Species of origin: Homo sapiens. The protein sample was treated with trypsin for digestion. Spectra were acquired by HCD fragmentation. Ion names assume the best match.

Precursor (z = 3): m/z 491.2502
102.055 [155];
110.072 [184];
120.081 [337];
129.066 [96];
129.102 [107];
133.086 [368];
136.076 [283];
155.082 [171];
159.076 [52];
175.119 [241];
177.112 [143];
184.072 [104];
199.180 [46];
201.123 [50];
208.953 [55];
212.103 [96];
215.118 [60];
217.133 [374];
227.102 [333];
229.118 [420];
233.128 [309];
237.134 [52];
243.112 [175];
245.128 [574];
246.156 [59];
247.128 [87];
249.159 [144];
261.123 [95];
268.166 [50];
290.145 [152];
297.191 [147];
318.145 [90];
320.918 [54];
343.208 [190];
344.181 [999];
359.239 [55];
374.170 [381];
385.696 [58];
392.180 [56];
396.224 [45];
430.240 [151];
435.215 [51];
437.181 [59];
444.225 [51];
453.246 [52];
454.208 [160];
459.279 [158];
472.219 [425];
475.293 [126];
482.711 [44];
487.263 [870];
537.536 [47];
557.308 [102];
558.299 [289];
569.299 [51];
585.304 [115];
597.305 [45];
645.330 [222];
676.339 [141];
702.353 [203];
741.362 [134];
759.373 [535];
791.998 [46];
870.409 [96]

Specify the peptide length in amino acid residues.
The peptide is 16 residues long.

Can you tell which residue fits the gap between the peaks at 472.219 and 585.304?
The gap amounts to 113.085; the matching residue is leucine or isoleucine (L/I) at residue mass 113.084.

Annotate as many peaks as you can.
{"y1": 175.119, "y2": 246.156, "y3": 343.208, "y4": 430.240, "y5": 487.263, "y6": 558.299, "y7": 645.330, "y8": 702.353, "y9": 759.373, "b2": 261.123, "b3": 318.145, "b5": 472.219, "b6": 585.304, "y9-H2O": 741.362, "y10-NH3": 870.409, "y10-H2O(2+)": 435.215, "y14-H2O(2+)": 597.305, "b2-H2O": 243.112, "b5-H2O": 454.208, "a2": 233.128, "a5": 444.225, "a6": 557.308, "int AG": 129.066, "int GP": 155.082, "int SA": 159.076, "int GPG": 212.103, "int PGL": 268.166, "int PGLQ": 396.224, "int PGLQG": 453.246, "immonium F": 120.081}

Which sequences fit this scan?
(+42.01)-AFGPGLQGGSAGSPAR
How sure: 99%

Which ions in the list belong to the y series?
y1, y2, y3, y4, y5, y6, y7, y8 and y9.

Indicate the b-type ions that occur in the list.
b2, b3, b5 and b6.

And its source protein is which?
Filamin-A (FLNA, P21333), residues 1072 to 1087.